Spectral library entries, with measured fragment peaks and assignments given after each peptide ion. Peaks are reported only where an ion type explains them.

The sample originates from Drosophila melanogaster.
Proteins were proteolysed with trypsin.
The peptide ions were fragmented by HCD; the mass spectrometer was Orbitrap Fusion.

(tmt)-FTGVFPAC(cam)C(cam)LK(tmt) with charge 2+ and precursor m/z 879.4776
[120.081, 11] = immonium F
[230.169, 100] = cleaved tag
[349.243, 9] = a1
[376.275, 48] = y1
[377.238, 17] = b1
[450.290, 4] = a2
[478.285, 9] = b2
[489.359, 21] = y2
[535.307, 5] = b3
[649.390, 17] = y3
[870.468, 6] = p-H2O++
[1241.597, 8] = a9
[1269.592, 6] = b9
[1280.668, 9] = y9
[1381.713, 9] = y10
[1382.669, 5] = b10
Certainty: near certain, 99%

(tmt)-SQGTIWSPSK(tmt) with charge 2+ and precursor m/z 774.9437
[230.169, 100] = cleaved tag
[317.202, 14] = b1
[376.276, 29] = y1
[445.260, 12] = b2
[463.307, 12] = y2
[560.360, 42] = y3
[575.337, 14] = a4
[603.331, 30] = b4
[647.393, 32] = y4
[688.418, 13] = a5
[716.412, 21] = b5
[833.472, 21] = y5
Certainty: near certain, 99%